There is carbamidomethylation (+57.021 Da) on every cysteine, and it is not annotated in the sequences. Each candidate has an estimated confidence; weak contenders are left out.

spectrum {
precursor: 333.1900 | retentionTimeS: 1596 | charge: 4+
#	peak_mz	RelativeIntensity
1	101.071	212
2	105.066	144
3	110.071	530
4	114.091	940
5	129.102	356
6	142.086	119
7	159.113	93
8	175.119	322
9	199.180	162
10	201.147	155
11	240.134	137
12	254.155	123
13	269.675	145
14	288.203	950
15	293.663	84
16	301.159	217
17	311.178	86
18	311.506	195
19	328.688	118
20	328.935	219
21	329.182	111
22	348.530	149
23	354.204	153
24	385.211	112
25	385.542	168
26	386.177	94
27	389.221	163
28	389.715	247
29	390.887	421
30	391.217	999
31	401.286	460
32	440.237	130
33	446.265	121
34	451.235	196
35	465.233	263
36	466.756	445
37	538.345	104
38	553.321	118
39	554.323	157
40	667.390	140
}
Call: (fo)-IQKHQEHILR
Chance of being right: 0.70
Alternatives: IQK(fo)HQEHILR (0.15); another sequence or form (0.15)
Annotation (first sequence):
Q immonium 101.071
H immonium 110.071
a(1) 114.091
b(1) 142.086
y(1) 175.119
y(3)^2+ 201.147
y(4)^2+ 269.675
y(2) 288.203
y(7)^3+ 311.506
parent-18^4+ 328.688
parent-17^4+ 328.935
y(8)^3+ 354.204
y(6)-18^2+ 389.221
y(6)-17^2+ 389.715
y(3) 401.286
b(7)^2+ 465.233
y(7)^2+ 466.756
y(4) 538.345
y(5) 667.390

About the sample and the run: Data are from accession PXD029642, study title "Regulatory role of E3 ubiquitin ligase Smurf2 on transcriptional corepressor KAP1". Origin (species): Homo sapiens. The protease used was trypsin. Which instrument and fragmentation? Q Exactive and HCD.